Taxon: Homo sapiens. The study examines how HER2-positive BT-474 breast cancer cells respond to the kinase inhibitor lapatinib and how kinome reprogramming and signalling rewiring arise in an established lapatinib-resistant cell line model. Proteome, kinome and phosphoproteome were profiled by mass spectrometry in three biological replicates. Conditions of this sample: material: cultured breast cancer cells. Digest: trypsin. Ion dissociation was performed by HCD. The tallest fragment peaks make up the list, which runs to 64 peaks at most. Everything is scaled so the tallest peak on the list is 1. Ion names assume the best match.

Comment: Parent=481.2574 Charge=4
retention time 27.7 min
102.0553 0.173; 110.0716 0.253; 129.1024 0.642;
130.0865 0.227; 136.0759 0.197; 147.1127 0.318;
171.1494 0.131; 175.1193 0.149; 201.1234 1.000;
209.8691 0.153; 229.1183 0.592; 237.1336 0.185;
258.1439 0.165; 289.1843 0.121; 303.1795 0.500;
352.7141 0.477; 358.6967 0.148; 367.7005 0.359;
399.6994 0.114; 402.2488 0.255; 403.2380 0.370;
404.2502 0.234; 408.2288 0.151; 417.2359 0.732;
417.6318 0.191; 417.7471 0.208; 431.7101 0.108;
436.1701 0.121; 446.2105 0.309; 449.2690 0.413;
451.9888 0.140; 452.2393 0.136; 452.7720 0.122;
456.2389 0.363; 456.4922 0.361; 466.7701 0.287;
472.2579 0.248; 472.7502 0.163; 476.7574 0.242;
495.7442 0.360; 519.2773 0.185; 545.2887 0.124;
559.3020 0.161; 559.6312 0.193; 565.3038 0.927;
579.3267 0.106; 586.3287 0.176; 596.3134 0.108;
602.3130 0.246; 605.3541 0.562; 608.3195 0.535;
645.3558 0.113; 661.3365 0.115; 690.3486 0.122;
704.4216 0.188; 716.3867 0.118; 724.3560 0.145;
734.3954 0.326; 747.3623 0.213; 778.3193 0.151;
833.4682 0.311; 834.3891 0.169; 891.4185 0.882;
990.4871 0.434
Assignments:
* 147.11 = y1 +K
* 404.25 = y3 +KE
* 519.28 = y4 +D
* 690.35 = y6 +GN
* 747.36 = y7 +G
* 834.39 = y8 +S
* 891.42 = y9 +G
* 446.21 = y9++
* 990.49 = y10 +V
* 495.74 = y10++
* 565.30 = y16+++
* 608.32 = y17+++ +E
* 456.49 = y17++++
* 229.12 = b2 +VE
* 833.47 = b7
* 417.24 = b7++
* 466.77 = b8++ +V
* 645.36 = b13++
* 129.10 = y1-H2O
* 130.09 = y1-NH3
* 258.14 = y2-H2O
* 408.23 = b7-H2O++
* 579.33 = b11-H2O++
* 201.12 = a2
* 476.76 = p-H2O++++
* 237.13 = int. HV
* 102.06 = immonium E
* 110.07 = immonium H
Leading candidate: VETLRPHVVGSGGNDKEK
Confidence in the match: 0.99
Mods: none
Elemental formula: C81H136N26O28
Calculated mass: 1921.0017 Da
Matched intensity: 57%
Bond coverage: 12 of 17
Protein's organism: Homo sapiens
Observed mass: 1921.000 Da
Stretches of unproven order: T3-H7, K16-E17